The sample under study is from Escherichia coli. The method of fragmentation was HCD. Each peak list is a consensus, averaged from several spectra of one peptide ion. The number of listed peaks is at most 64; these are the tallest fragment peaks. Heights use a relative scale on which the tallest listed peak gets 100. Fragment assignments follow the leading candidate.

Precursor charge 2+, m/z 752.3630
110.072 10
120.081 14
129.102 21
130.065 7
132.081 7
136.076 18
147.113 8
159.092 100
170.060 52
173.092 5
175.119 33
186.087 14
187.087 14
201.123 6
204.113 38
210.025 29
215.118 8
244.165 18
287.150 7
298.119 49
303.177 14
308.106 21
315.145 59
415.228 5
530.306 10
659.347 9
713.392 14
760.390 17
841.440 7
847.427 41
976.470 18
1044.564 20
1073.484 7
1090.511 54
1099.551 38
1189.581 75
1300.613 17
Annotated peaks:
m/z 159.092: immonium W
m/z 175.119: y1
m/z 287.150: a2
m/z 298.119: b2-NH3
m/z 303.177: y3
m/z 315.145: b2
m/z 530.306: y5
m/z 659.347: y6
m/z 760.390: y7
m/z 847.427: y8
m/z 976.470: y9
m/z 1073.484: y10-NH3
m/z 1090.511: y10
m/z 1189.581: y11
m/z 1300.613: y12-NH3
First choice: WQVNESTENIGAR (confident, 99%)
Chemical formula: C63H98N20O23
Monoisotopic mass: 1502.7114 Da
Bond coverage: 9 of 12
Taxon: Escherichia coli